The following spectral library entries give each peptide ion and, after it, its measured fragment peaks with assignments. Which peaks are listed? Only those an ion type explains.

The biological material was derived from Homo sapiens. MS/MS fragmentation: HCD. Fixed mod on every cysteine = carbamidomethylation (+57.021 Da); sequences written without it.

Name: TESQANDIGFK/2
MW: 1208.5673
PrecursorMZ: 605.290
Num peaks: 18
84.0451 20 imm. E-H2O
84.0816 76 imm. K-NH3
86.0972 28 imm. L/I
101.0716 13 imm. Q
101.1077 2 imm. K
102.0556 8 imm. E
120.0812 10 imm. F
129.1026 100 y1-H2O
130.0867 7 y1-NH3
147.1131 17 y1
203.1030 37 a2
231.0978 33 b2
351.2045 11 y3
464.2857 9 y4
693.3604 11 y6
764.3944 23 y7
875.4258 3 y8-NH3
979.4852 27 y9
Confidence in the match: 99%

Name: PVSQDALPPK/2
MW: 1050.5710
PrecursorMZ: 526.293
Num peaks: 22
129.1027 10 y1-H2O
130.0861 3 y1-NH3
147.1126 7 y1
169.1337 78 a2
187.1078 5 internal VS
197.1288 26 b2
244.1658 23 y2
282.1808 3 internal ALP
284.1606 7 b3
323.2073 7 y3-H2O
341.2187 100 y3
402.1600 5 internal SQDA
412.2165 3 b4
517.2869 3 p-H2O²⁺
598.2845 7 b6
640.3661 6 y6
683.3705 3 a7
693.3595 5 b7-H2O
711.3665 7 b7
768.4216 2 y7
855.4563 43 y8
954.5274 9 y9
Confidence in the match: 99%

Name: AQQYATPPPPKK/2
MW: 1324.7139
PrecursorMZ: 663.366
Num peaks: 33
129.1038 7 y1-H2O
136.0772 7 imm. Y
147.1147 6 y1
183.0788 23 b2-NH3
195.1147 5 internal PP
200.1049 61 b2
226.1569 6 internal PK
257.1274 18 internal QQ
264.1371 15 internal QY-CO
292.1328 16 internal QY
311.1387 19 b3-NH3
323.2106 20 internal PPK
328.1647 46 b3
363.1691 20 internal QYA
372.2661 14 y3
420.1916 6 internal QQY
464.2191 6 internal QYAT
469.3177 100 y4
474.2071 12 b4-NH3
491.2269 23 b4
517.3198 17 internal PPPPK
554.8194 17 y10-H2O²⁺
562.2695 12 b5
563.8260 14 y10²⁺
566.3705 56 y5
618.8494 4 y11-H2O²⁺
645.3101 26 b6-H2O
654.8661 6 p-NH3²⁺
764.4758 33 y7
835.5106 41 y8
998.5728 57 y9
1109.6189 5 y10-NH3
1126.6422 35 y10
Confidence in the match: 99%

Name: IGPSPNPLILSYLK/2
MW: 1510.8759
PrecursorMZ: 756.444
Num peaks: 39
127.0866 5 internal GP-CO
129.1022 20 y1-H2O
130.0861 6 y1-NH3
136.0759 33 imm. Y
147.1128 21 y1
155.0816 12 internal GP
157.0971 23 internal PS-CO
167.0815 19 internal PS-H2O
171.1131 6 b2
183.1495 12 internal PL-CO
185.0926 30 internal PS
201.1237 6 internal LS
211.1443 12 internal PL
212.1031 46 internal PN
224.1028 6 internal GPS-H2O
242.1144 22 internal GPS
260.1975 11 y2
324.2278 5 internal PLI
325.1871 6 internal NPL
327.2027 7 a4
337.1874 24 b4-H2O
355.1982 12 b4
422.2386 7 internal PNPL
423.2582 6 y3
510.2948 22 y4
579.3511 60 y10²⁺
613.8570 6 y11-H2O²⁺
622.8696 5 y11²⁺
623.3781 38 y5
671.3938 30 y12²⁺
699.9061 26 y13²⁺
736.4572 16 y6
776.4410 5 b8
889.5110 5 b9
946.6033 89 y8
1060.6512 16 y9
1157.6938 100 y10
1244.7294 16 y11
1398.8019 7 y13
Confidence in the match: 99%